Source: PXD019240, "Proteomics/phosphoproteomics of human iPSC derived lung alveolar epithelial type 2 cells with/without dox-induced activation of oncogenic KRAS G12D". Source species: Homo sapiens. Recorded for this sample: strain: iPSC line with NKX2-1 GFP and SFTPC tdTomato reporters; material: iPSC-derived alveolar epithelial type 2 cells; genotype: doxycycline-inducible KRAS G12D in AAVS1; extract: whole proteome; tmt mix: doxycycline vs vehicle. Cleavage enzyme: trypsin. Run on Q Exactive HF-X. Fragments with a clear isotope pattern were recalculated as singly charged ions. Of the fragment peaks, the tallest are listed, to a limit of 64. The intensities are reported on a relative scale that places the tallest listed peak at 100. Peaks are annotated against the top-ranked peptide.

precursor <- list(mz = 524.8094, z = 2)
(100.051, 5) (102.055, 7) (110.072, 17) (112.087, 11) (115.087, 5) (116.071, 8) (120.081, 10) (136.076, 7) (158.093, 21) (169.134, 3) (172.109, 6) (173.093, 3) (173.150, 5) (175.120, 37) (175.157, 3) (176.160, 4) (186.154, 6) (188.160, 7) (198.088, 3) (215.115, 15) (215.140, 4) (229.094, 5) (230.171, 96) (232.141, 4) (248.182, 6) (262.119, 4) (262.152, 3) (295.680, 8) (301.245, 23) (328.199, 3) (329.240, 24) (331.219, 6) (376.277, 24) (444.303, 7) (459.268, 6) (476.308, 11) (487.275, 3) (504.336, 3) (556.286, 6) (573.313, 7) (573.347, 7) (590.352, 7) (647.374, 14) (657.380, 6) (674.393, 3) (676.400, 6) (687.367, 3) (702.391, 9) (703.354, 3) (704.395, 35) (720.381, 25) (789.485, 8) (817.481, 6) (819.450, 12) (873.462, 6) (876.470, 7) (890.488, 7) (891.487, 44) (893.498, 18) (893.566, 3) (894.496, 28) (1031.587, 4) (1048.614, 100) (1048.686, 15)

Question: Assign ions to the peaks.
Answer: y1 +R 175.120, y2 +G 232.141, y5 +GGL 459.268, y6 +N 573.313, y7 +F 720.381, b1 +(+229.16)-V 329.240, b2 +F 476.308, b3 +N 590.352, b4 +G 647.374, b5 +G 704.395, b6 +L 817.481, y1-17 158.093, y2-17 215.115, y3-17 328.199, y6-17 556.286, y7-17 703.354, b5-17 687.367, a1 301.245, a5 676.400, a6 789.485, precursor 1048.614, internal NGG 229.094, imm(R-17) 112.087, imm(F) 120.081, cleaved tag 230.171

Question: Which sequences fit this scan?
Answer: (+229.16)-VFNGGLGR
Assignment confidence: almost certain, 99%

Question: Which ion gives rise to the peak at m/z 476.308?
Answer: The ion at m/z 476.308 is b2, corresponding to the first 2 residues (VF), charge 1+.

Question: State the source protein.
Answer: Signal-transducing adaptor protein 2 (STAP2, Q9UGK3), residues 361 to 368.